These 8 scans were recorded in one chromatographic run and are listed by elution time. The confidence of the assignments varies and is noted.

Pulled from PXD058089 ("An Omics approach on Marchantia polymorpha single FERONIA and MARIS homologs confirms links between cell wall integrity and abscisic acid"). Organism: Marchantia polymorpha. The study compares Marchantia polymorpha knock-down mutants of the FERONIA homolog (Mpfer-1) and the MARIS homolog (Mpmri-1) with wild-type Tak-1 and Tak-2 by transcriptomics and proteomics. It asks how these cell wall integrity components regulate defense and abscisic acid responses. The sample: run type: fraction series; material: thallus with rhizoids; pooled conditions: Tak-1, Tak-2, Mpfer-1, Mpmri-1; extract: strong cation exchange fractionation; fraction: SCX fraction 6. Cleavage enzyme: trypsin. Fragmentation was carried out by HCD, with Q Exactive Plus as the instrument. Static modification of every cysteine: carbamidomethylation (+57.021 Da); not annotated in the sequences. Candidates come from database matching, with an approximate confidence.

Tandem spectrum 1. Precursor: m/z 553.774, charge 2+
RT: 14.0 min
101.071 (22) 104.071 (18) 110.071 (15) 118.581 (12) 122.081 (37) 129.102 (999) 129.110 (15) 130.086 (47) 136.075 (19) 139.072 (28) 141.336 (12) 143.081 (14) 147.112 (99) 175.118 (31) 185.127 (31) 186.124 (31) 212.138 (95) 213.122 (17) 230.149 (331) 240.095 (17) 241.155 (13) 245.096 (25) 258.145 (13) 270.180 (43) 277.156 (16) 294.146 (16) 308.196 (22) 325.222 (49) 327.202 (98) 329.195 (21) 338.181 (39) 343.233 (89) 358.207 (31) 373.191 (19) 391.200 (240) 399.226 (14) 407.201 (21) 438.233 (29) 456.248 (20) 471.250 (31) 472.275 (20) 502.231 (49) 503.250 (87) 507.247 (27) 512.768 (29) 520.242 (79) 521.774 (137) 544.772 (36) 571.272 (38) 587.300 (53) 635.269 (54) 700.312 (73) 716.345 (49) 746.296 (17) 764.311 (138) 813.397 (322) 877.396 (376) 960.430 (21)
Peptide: TKLEDEPM(ox)K, near certain, 99%
Theoretical neutral mass: 1105.5325 Da; Bond coverage: 8 of 8; Protein: Ferredoxin--nitrite reductase, chloroplastic (Mp_3g24720, A0AAF6B4F9); Species: Marchantia polymorpha
Interpreted peaks:
129.102,y1-H2O
130.086,y1-NH3
147.112,y1
212.138,b2-H2O
213.122,b2-NH3
230.149,b2
245.096,int PM(ox)
294.146,y2
325.222,b3-H2O
327.202,y3-CH4SO
343.233,b3
373.191,y3-H2O
391.200,y3
407.201,b7++
456.248,y4-CH4SO
471.250,y8-CH4SO++
472.275,b4
502.231,y4-H2O
503.250,y8++
520.242,y4
521.774,prec-CH4SO++
544.772,prec-H2O++
571.272,y5-CH4SO
587.300,b5
635.269,y5
700.312,y6-CH4SO
716.345,b6
746.296,y6-H2O
764.311,y6
813.397,b7
877.396,y7
960.430,b8

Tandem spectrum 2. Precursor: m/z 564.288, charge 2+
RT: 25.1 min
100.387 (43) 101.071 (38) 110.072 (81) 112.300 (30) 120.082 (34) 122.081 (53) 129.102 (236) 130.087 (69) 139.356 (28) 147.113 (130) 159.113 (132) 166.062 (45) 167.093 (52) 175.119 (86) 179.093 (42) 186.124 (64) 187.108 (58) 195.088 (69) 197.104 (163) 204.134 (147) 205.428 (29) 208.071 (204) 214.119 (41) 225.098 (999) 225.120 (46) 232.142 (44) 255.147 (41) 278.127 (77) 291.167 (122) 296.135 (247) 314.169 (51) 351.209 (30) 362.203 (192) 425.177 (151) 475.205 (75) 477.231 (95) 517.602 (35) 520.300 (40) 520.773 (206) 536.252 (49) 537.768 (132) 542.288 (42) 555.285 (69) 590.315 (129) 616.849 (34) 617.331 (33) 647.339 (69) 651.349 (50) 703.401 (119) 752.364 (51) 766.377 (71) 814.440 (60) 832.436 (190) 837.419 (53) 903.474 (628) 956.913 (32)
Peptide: SHAEILDASGK, near certain, 99%
Theoretical neutral mass: 1126.5619 Da; Bond coverage: 10 of 10; Protein: Aminomethyltransferase, mitochondrial (AXG93_1474s1190, A0A176WBQ4); Species: Marchantia polymorpha
Interpreted peaks:
110.072,Imm-H
129.102,y1-H2O
130.087,y1-NH3
147.113,y1
186.124,y2-H2O
187.108,y2-NH3
197.104,a2
204.134,y2
225.098,b2
278.127,b3-H2O
291.167,y3
296.135,b3
314.169,int AEI
362.203,y4
425.177,b4
477.231,y5
520.773,y10++
555.285,prec-H2O++
590.315,y6
651.349,b6
703.401,y7
766.377,b7
814.440,y8-H2O
832.436,y8
837.419,b8
903.474,y9

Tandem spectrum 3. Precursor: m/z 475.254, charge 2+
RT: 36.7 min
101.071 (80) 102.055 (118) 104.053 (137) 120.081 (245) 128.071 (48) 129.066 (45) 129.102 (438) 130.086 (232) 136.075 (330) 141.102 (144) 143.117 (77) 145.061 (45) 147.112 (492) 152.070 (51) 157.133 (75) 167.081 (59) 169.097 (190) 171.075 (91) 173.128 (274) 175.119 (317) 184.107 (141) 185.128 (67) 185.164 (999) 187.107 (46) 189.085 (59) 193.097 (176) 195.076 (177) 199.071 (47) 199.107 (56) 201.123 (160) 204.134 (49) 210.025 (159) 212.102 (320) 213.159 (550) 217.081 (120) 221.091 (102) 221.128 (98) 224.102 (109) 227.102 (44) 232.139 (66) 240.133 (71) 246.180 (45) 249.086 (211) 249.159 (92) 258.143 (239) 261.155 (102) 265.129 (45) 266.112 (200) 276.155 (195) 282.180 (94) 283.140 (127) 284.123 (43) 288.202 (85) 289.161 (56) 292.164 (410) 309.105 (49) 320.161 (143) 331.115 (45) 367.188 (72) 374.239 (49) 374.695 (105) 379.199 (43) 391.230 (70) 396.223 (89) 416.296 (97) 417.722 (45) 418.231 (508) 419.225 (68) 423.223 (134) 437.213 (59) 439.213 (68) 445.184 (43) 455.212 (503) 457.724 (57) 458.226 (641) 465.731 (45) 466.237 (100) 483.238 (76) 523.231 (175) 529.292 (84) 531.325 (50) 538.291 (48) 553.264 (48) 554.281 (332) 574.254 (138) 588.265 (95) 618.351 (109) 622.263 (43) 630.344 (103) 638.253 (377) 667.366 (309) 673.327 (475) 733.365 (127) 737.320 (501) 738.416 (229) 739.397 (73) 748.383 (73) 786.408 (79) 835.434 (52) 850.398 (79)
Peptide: GYVTPADVK, very likely, 90%
Theoretical neutral mass: 948.4916 Da; Bond coverage: 5 of 8; Protein: EF-hand domain-containing protein (AXG93_2953s1030, A0A176WMY0); Species: Marchantia polymorpha
Interpreted peaks:
129.102,y1-H2O
130.086,y1-NH3
136.075,Imm-Y
147.112,y1
193.097,a2
221.091,b2
246.180,y2
292.164,a3
320.161,b3
529.292,y5
630.344,y6

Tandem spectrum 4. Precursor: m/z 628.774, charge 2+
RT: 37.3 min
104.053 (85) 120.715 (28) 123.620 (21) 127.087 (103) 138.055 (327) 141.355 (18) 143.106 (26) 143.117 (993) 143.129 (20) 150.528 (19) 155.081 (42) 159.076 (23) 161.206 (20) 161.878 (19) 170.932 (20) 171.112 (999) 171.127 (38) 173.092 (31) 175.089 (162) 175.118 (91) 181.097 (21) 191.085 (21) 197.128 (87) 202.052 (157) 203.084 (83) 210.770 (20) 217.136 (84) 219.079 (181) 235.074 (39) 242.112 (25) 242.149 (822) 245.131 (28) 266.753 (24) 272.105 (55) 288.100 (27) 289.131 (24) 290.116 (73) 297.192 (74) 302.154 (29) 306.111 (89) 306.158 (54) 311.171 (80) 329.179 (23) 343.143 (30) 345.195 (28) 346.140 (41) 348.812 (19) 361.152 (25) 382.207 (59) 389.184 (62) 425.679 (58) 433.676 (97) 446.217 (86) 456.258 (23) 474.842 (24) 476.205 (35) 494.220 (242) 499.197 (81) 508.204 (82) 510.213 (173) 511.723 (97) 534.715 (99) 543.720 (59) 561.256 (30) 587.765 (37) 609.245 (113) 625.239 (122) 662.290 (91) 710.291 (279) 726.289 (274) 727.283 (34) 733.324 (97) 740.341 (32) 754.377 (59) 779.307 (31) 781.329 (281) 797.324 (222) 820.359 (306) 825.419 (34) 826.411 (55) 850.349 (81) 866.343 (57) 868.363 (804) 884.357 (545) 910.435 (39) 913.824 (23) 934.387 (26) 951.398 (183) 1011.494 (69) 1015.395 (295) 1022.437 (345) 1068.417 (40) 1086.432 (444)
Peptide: AVAM(ox)SATDGMMR, likely, 80% / AVAMSATDGM(ox)MR, long shot, 20%
The fragments leave the site open.
Protein: ATP synthase subunit beta, chloroplastic (atpB, P06284); Species: Marchantia polymorpha
Interpreted peaks (best match):
104.053,Imm-M
143.117,a2
155.081,int AT-H2O
159.076,int SA
171.112,b2
173.092,int AT
175.118,y1
191.085,int AM(ox)-CO
219.079,int AM(ox)
235.074,int M(ox)S
242.149,b3
288.100,int AM(ox)S-H2O
289.131,y2-NH3
306.111,int AM(ox)S
306.158,y2
389.184,b4
425.679,y8-H2O++
476.205,y9-CH4SO++
494.220,y4
499.197,y9-H2O++
508.204,y9++
511.723,y10-CH4SO++
534.715,y10-H2O++
543.720,y10++
609.245,y5
710.291,y6
781.329,y7
850.349,y8-H2O
868.363,y8
951.398,y9-CH4SO
1015.395,y9
1022.437,y10-CH4SO
1068.417,y10-H2O
1086.432,y10

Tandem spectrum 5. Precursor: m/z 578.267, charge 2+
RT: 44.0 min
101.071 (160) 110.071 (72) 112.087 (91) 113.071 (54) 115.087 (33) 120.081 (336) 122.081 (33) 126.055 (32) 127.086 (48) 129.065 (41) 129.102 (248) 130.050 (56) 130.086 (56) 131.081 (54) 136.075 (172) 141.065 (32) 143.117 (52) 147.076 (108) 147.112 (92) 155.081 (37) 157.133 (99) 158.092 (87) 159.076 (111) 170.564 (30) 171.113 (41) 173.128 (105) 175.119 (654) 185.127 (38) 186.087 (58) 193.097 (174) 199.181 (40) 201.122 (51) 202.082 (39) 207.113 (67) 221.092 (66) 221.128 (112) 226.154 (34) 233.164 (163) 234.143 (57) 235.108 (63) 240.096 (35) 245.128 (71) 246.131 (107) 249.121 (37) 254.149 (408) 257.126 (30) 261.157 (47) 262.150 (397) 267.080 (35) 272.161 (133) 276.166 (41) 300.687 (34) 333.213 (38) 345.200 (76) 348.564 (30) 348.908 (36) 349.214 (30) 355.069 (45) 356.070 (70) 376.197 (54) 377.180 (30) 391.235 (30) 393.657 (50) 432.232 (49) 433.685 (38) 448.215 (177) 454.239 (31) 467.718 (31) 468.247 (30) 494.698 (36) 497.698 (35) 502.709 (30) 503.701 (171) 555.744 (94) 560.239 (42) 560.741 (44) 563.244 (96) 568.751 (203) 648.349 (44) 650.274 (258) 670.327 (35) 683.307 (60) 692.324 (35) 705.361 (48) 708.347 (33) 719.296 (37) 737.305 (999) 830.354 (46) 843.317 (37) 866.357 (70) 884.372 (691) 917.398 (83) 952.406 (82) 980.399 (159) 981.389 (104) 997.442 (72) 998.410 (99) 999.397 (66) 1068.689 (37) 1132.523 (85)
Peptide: ASLFSSDADSR, near certain, 99%
Theoretical neutral mass: 1154.5204 Da; Bond coverage: 9 of 10; Protein: C2 NT-type domain-containing protein (AXG93_2884s1090, A0A176WNA3); Species: Marchantia polymorpha
Interpreted peaks:
112.087,Imm-R-NH3
120.081,Imm-F
131.081,a2
141.065,b2-H2O
158.092,y1-NH3
159.076,b2
173.128,int SL-CO
175.119,y1
201.122,int SL
207.113,int FS-CO
233.164,int LF-CO
235.108,int FS
254.149,b3-H2O
261.157,int LF
262.150,y2
272.161,b3
377.180,y3
433.685,y8-H2O++
448.215,y4
563.244,y5
650.274,y6
719.296,y7-H2O
737.305,y7
866.357,y8-H2O
884.372,y8

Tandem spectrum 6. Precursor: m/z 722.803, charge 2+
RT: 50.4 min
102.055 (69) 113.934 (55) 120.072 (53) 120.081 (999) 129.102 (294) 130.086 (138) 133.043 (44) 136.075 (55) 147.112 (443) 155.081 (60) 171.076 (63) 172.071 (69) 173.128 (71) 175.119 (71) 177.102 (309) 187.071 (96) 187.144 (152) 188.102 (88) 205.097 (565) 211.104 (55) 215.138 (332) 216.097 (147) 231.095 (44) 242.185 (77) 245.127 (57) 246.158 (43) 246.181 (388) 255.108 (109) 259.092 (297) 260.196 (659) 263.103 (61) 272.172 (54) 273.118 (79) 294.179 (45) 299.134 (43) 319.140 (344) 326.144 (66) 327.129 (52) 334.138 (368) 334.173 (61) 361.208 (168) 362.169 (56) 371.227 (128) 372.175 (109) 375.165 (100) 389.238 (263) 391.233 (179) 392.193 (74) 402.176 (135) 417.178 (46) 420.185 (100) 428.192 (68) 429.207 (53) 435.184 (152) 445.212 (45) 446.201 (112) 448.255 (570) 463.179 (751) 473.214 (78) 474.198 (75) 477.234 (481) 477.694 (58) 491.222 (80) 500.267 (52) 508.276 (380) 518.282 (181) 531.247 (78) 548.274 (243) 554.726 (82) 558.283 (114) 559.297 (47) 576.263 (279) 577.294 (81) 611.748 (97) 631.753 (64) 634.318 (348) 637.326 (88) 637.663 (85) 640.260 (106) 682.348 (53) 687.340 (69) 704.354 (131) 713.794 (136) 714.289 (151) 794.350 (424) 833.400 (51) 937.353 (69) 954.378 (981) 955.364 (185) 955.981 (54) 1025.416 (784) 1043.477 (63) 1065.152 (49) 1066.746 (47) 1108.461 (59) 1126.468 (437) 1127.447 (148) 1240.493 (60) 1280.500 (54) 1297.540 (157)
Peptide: FGNTACCGEGPFK, near certain, 99%
Theoretical neutral mass: 1443.5911 Da; Bond coverage: 11 of 12; Protein: GDSL esterase/lipase (AXG93_1154s1020, A0A176WR89); Species: Marchantia polymorpha
Interpreted peaks:
102.055,Imm-E
120.081,Imm-F
129.102,y1-H2O
130.086,y1-NH3
133.043,Imm-C(cam)
147.112,y1
155.081,int GP
172.071,int GN
177.102,a2
187.071,int GE
188.102,int NT-CO
205.097,b2
216.097,int NT
245.127,int PF
255.108,int GNT-H2O
273.118,int GNT
294.179,y2
319.140,b3
391.233,y3
392.193,a4
402.176,b4-H2O
420.185,b4
448.255,y4
473.214,b5-H2O
474.198,b5-NH3
477.694,y8++
491.222,b5
554.726,y10-H2O++
577.294,y5
611.748,y11-H2O++
634.318,y6
640.260,y12-H2O++
713.794,prec-H2O++
714.289,prec-NH3++
794.350,y7
937.353,y8-NH3
954.378,y8
1025.416,y9
1108.461,y10-H2O
1126.468,y10
1240.493,y11

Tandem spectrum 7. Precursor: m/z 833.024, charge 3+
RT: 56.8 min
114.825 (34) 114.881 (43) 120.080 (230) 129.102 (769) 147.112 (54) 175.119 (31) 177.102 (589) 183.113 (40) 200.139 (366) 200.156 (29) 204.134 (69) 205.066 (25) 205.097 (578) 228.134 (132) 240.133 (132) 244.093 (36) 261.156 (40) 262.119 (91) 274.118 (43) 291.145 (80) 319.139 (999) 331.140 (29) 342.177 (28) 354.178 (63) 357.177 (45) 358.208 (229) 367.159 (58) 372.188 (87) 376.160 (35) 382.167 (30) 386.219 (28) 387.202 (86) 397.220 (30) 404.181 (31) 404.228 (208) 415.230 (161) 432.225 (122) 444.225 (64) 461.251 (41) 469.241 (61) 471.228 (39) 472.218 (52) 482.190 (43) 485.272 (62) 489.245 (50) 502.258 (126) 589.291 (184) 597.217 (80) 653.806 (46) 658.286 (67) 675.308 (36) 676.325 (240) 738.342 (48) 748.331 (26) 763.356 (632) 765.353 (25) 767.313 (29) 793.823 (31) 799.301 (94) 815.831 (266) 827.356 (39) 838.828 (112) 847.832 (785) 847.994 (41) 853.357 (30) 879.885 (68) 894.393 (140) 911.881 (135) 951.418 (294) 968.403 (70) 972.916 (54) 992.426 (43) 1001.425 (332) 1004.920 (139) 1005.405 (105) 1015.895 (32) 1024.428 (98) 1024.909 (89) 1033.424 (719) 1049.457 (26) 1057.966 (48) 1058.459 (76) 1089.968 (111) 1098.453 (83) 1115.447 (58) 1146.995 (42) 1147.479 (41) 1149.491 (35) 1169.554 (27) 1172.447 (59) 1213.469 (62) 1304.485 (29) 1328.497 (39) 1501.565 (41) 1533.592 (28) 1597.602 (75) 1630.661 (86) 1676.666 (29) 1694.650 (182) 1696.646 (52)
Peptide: GFNIGGEKPPGDDDM(ox)GMSSSSGPGGK, near certain, 99%
Theoretical neutral mass: 2496.0533 Da; Bond coverage: 21 of 25; Protein: Eukaryotic translation initiation factor 3 subunit G (AXG93_131s1360, A0A176W2J8); Species: Marchantia polymorpha
Interpreted peaks:
120.080,Imm-F
129.102,y1-H2O
147.112,y1
177.102,a2
200.139,int NI-CO
204.134,y2
205.066,int M(ox)G
205.097,b2
228.134,int NI
244.093,int GGE
261.156,y3
262.119,int FN
291.145,a3
319.139,b3
342.177,int NIGG
357.177,int IGGE
358.208,y4
367.159,int PPGD
372.188,int GGEK
404.228,a4
415.230,y5
432.225,b4
461.251,a5
471.228,b5-H2O
472.218,b5-NH3
482.190,int PPGDD
489.245,b5
502.258,y6
589.291,y7
597.217,int PPGDDD
658.286,b7-NH3
675.308,b7
676.325,y8
763.356,y9
767.313,y17-CH4SO++
793.823,b16-NH3++
799.301,y17++
815.831,y18-CH4SO++
827.356,prec-NH3+++
838.828,y18-H2O++
847.832,y18++
879.885,y19-CH4SO++
894.393,y10
911.881,y19++
951.418,y11
972.916,y21-CH4SO++
1001.425,y22-CH4SO++
1004.920,y21++
1024.428,y22-H2O++
1024.909,y22-NH3++
1033.424,y22++
1057.966,y23-CH4SO++
1058.459,y23-CH4SO++ isotope
1089.968,y23++
1098.453,y12
1146.995,y24++
1147.479,b24++
1169.554,b12
1213.469,y13
1328.497,y14
1597.602,y17
1630.661,y18-CH4SO
1676.666,y18-H2O
1694.650,y18

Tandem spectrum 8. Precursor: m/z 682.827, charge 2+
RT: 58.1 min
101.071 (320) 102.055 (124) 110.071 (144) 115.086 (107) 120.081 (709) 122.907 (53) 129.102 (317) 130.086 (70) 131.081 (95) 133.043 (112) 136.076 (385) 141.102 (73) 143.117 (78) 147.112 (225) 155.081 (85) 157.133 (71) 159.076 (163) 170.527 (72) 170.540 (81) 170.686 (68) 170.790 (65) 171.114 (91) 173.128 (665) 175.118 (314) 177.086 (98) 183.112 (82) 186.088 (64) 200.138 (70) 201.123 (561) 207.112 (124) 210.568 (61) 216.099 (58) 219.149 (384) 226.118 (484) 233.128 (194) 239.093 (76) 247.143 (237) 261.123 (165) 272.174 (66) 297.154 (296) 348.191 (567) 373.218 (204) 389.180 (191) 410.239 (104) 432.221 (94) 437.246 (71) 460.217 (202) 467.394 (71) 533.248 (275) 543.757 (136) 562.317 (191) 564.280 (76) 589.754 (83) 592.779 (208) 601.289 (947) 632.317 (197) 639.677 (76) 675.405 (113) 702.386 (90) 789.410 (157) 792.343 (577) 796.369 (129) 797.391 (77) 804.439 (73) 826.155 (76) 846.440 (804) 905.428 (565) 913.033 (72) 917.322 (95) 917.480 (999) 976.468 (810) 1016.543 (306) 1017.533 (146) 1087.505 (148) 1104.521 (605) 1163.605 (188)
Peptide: YPQALCVCPTR, near certain, 99%
Theoretical neutral mass: 1363.6377 Da; Bond coverage: 9 of 10; Protein: RNA helicase (AXG93_1923s1700, A0A176VDJ7); Species: Marchantia polymorpha
Interpreted peaks:
101.071,Imm-Q
133.043,Imm-C(cam)
136.076,Imm-Y
175.118,y1
233.128,a2
261.123,b2
297.154,int PQA
373.218,y3
389.180,b3
410.239,int PQAL
432.221,a4
460.217,b4
533.248,y4
543.757,y9-H2O++
592.779,y10-NH3++
601.289,y10++
632.317,y5
792.343,y6
905.428,y7
976.468,y8
1087.505,y9-NH3
1104.521,y9
Likely interfering peptide: TVFVAGSTGQIGAR (2+), giving b2 201.123, b3 348.191, y7 702.386, y9 846.440, y10 917.480, y11 1016.543, y12 1163.605